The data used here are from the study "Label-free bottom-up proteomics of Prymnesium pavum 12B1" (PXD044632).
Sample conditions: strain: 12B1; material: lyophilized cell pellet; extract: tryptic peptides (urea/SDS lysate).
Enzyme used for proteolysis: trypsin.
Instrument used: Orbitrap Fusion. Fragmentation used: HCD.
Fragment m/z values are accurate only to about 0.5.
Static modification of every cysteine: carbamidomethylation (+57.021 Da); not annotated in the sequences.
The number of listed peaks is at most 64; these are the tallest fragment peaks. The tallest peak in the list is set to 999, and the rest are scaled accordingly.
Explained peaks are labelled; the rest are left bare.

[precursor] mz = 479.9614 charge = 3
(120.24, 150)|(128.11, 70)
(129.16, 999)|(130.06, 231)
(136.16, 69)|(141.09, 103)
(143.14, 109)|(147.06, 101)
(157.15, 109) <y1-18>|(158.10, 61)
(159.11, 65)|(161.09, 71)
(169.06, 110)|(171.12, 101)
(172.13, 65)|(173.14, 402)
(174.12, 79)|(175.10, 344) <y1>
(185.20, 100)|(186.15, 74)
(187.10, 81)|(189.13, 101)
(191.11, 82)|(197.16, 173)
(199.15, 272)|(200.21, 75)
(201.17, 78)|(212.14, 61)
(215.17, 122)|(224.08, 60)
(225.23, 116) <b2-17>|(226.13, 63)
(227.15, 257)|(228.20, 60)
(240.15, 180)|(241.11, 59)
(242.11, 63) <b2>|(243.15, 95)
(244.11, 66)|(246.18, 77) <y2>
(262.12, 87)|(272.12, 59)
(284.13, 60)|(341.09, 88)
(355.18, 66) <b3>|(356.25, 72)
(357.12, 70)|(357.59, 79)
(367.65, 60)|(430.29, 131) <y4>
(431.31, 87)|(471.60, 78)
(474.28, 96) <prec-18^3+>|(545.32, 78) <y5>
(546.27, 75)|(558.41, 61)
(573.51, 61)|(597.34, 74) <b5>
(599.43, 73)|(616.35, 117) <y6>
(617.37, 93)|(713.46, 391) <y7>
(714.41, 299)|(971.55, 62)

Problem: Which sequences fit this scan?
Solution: KLLLEKPADALAR, probability 0.99

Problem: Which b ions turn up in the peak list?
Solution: b2, b3 and b5.

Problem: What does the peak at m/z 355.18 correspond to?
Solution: At m/z 355.18 the ion is b3, which denotes the first 3 residues (KLL), charge 1+.

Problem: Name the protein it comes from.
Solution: Uncharacterized protein (AB1Y20_012889, A0AB34IJP6), residues 28 to 40.

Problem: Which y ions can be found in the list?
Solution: y1, y2, y4, y5, y6 and y7.